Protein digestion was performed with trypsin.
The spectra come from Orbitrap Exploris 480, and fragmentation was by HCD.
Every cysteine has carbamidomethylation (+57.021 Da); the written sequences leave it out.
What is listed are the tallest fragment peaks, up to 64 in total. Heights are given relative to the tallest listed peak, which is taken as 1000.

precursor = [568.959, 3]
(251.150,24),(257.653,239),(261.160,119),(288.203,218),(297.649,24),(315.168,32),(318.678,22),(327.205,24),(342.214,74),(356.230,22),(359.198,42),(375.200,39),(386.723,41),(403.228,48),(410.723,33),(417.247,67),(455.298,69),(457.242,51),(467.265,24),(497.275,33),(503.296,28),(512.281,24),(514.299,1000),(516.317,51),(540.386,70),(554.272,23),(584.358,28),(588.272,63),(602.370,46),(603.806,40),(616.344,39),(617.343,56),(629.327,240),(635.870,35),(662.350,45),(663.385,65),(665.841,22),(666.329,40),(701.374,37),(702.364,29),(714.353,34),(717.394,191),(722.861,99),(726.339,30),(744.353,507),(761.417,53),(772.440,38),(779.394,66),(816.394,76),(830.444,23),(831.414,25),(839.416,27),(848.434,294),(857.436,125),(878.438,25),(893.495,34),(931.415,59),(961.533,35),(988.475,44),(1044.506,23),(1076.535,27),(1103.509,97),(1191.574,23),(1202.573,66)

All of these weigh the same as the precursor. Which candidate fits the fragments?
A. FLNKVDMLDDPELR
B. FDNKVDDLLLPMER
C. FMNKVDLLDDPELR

Selected: A, FLNKVDMLDDPELR. The matched b and y ions number 23 for A, 1 for B and 13 for C.

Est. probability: 0.99
Annotated peaks: 257.653 [y4^2] | 261.160 [b2] | 288.203 [y2] | 315.168 [y5^2] | 342.214 [int(NKV)] | 356.230 [int(LNK)] | 359.198 [b6^2] | 375.200 [b3] | 417.247 [y3] | 455.298 [int(LNKV)] | 457.242 [int(NKVD)] | 497.275 [y4-NH3] | 503.296 [b4] | 514.299 [y4] | 584.358 [b5-H2O] | 602.370 [b5] | 629.327 [y5] | 665.841 [y11^2] | 714.353 [y12-NH3^2] | 717.394 [b6] | 722.861 [y12^2] | 726.339 [y6-H2O] | 744.353 [y6] | 779.394 [y13^2] | 831.414 [b7-NH3] | 839.416 [y7-H2O] | 848.434 [b7] | 857.436 [y7] | 988.475 [y8] | 1076.535 [b9] | 1103.509 [y9] | 1191.574 [b10] | 1202.573 [y10]